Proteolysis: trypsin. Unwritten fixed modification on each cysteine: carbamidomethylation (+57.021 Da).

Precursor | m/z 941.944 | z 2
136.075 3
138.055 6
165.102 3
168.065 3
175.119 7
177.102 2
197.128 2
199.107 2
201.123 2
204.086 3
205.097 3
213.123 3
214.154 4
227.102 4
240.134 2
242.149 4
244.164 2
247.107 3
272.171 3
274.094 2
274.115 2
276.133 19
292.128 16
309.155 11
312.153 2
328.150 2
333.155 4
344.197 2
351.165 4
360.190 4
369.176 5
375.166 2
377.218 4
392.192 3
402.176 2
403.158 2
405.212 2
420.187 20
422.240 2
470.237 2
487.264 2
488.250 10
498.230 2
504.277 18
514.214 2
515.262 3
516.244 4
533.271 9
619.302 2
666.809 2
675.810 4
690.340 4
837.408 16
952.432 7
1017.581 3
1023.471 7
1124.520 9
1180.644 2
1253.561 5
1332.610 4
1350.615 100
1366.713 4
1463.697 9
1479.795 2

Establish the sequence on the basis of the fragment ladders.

Neutral precursor mass: 1881.873 Da, from m/z 941.944 at charge 2+.

y series, reading in from the C-terminus, initial value water plus a proton (19.018):
y1 175.119: +156.101 = R
y? 504.277: +329.158 = an unresolved gap
y? 619.302: +115.025 = D
y? 690.340: +71.038 = A
y? 837.408: +147.068 = F
y? 952.432: +115.024 = D
y? 1023.471: +71.039 = A
y? 1124.520: +101.049 = T
y? 1253.561: +129.041 = E
y? 1350.615: +97.054 = P
y? 1463.697: +113.082 = L/I
Subtracting the last y ion from MH+: 419.18 = an unresolved gap

The b ions, taken from the N-terminus, build up from a proton (1.007):
b? 292.128: +291.121 = maybe Q + Y; order not shown
b? 420.187: +128.059 = Q
b? 533.271: +113.084 = L/I

Together the steps give {291.121}QLPETADFAD{329.158}R, with each open stretch written as its mass. Each L may be isoleucine.

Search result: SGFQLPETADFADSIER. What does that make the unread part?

291.121 Da is SGF, whose residues add up to 291.122.
329.158 Da is SIE, whose residues add up to 329.159.
Whole peptide: calculated 1881.874 Da, measured 1881.873.

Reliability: confident
Ion assignments: y1 175.119 | internal-GF-CO 177.102 | internal-PE-CO 199.107 | internal-SI 201.123 | internal-GF 205.097 | internal-QL-CO 214.154 | internal-PE 227.102 | internal-QL 242.149 | b3-H2O 274.115 | internal-FQ 276.133 | b3 292.128 | internal-PET 328.150 | internal-GFQ 333.155 | a4 392.192 | b4-H2O 402.176 | b4-NH3 403.158 | b4 420.187 | y4 504.277 | internal-PETAD 514.214 | b5-H2O 515.262 | b5-NH3 516.244 | b5 533.271 | y5 619.302 | y12-H2O++ 666.809 | y12++ 675.810 | y6 690.340 | y7 837.408 | y8 952.432 | y9 1023.471 | y10 1124.520 | y11 1253.561 | y12-H2O 1332.610 | y12 1350.615 | y13 1463.697